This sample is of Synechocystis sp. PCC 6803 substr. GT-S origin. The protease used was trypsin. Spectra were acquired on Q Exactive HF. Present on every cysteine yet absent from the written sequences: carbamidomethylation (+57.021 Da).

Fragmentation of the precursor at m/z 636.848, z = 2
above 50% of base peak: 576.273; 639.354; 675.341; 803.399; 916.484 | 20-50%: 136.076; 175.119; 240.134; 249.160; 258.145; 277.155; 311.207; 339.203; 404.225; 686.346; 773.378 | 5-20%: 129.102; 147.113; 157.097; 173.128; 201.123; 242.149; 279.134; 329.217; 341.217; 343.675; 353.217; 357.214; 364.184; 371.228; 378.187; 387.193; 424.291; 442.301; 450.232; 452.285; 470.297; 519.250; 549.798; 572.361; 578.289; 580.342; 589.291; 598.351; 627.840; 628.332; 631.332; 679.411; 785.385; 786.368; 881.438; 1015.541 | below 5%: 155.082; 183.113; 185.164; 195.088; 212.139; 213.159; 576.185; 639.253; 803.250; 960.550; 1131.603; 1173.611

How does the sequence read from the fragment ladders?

The precursor is at m/z 636.848, its charge is 2+, and its neutral mass is 1271.681 Da.

y ladder (C-terminus first), start = water + proton (19.018):
y1 175.119: +156.101 = R
y ion 404.225: +229.106 = a mass that would fit Q + T
y ion 519.250: +115.025 = D
y ion 576.273: +57.023 = G
y ion 675.341: +99.068 = V
y ion 803.399: +128.058 = Q
y ion 916.484: +113.085 = L/I
y ion 1173.611: +257.127 = a mass that would fit A + W, or E + K
Last y ion to whole peptide (MH+): 99.08 = V

b series (read from the N-terminus; start 1.007, a proton):
b ion 157.097: +156.090 = a mass that would fit R, or G + V
b ion 258.145: +101.048 = T
b ion 357.214: +99.069 = V
b ion 470.297: +113.083 = L/I
b ion 598.351: +128.054 = Q

From b 157.097, y 1173.611 and the neutral mass: 57.01 = G

That gives VGTVLQVGD<gap 229.106>R; these steps do not settle the rest. L is written for L/I.

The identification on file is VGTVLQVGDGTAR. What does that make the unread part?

Gap 229.106 -> GTA (229.106)
Whole peptide: calculated 1271.683 Da, measured 1271.681.

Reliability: 0.99
Peaks accounted for:
m/z 175.12: y1
m/z 404.23: y4
m/z 519.25: y5
m/z 576.27: y6
m/z 675.34: y7
m/z 803.40: y8
m/z 916.48: y9
m/z 1173.61: y12
m/z 157.10: b2
m/z 258.15: b3
m/z 357.21: b4
m/z 470.30: b5
m/z 598.35: b6
m/z 785.39: y8-H2O
m/z 786.37: y8-NH3
m/z 450.23: y9-NH3^2
m/z 549.80: y11-H2O^2
m/z 240.13: b3-H2O
m/z 339.20: b4-H2O
m/z 452.29: b5-H2O
m/z 580.34: b6-H2O
m/z 679.41: b7-H2O
m/z 129.10: a2
m/z 329.22: a4
m/z 442.30: a5
m/z 627.84: parent-H2O^2
m/z 628.33: parent-NH3^2
m/z 173.13: int(TV-CO)
m/z 183.11: int(TV-H2O)
m/z 185.16: int(VL-CO)
m/z 201.12: int(TV)
m/z 213.16: int(VL)
m/z 242.15: int(LQ)
m/z 341.22: int(VLQ)
m/z 371.23: int(GTVL)